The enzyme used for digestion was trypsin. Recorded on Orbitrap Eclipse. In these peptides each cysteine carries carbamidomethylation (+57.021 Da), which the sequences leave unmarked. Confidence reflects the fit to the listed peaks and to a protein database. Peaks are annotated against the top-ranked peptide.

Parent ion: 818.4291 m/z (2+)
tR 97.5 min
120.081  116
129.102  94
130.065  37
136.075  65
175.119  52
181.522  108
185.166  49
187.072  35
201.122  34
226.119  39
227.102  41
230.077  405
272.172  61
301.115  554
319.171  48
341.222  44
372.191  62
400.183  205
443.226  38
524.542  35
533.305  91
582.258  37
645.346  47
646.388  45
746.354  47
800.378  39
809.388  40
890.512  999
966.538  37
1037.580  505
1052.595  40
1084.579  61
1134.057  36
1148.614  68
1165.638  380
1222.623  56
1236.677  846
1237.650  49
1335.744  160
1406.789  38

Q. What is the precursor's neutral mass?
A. Subtract 1.00728 from the m/z and multiply the result by 2: 1634.844 Da.

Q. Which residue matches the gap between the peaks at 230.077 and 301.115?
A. They sit 71.038 apart, and that matches alanine (A) (residue mass 71.037).

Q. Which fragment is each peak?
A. 175.12 [y1]; 319.17 [y3]; 533.31 [y5]; 646.39 [y6]; 890.51 [y8]; 1037.58 [y9]; 1165.64 [y10]; 1236.68 [y11]; 1335.74 [y12]; 1406.79 [y13]; 230.08 [b2]; 301.12 [b3]; 400.18 [b4]; 746.35 [b7]; 1148.61 [y10-NH3]; 582.26 [b6-NH3]; 372.19 [a4]; 187.07 [internal-DA]; 201.12 [internal-LS]; 120.08 [immonium F]

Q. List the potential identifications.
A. NDAVAQFPFLTLSGR (secure)